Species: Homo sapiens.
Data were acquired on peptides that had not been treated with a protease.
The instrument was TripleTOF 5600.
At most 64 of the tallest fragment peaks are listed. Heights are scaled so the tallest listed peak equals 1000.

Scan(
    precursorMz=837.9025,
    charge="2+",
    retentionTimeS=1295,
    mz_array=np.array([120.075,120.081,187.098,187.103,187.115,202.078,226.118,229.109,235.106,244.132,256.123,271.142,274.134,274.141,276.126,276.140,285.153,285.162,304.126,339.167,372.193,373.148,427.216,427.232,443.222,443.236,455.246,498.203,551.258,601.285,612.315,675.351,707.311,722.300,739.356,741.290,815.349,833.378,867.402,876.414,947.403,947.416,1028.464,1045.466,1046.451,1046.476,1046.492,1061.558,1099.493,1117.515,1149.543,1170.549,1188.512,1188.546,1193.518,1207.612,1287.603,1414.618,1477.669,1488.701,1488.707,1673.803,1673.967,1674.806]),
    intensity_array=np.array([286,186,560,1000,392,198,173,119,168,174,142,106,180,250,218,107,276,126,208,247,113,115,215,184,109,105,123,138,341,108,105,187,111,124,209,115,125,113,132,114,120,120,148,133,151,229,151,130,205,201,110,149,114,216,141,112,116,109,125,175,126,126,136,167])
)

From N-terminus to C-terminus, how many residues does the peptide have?
Residue count: 16.

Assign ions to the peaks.
imm(F) 120.081 | y2 187.103 | y3-H2O 256.123 | y3 274.141 | NVA internal 285.162 | b3-H2O 304.126 | AVNS internal 372.193 | YGYN internal 498.203 | y7-NH3 612.315 | b7-H2O 815.349 | b7 833.378 | b8 947.403 | b9-H2O 1028.464 | y11-NH3 1045.466 | b9 1046.451 | b10-H2O 1099.493 | b10 1117.515 | b11-H2O 1170.549 | b11 1188.546 | y12-H2O 1207.612 | b12 1287.603 | b14 1488.701 | prec 1674.806

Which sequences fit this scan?
SSFQYGYNVAAVNSPA - 99%

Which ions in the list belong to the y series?
y2 and y3.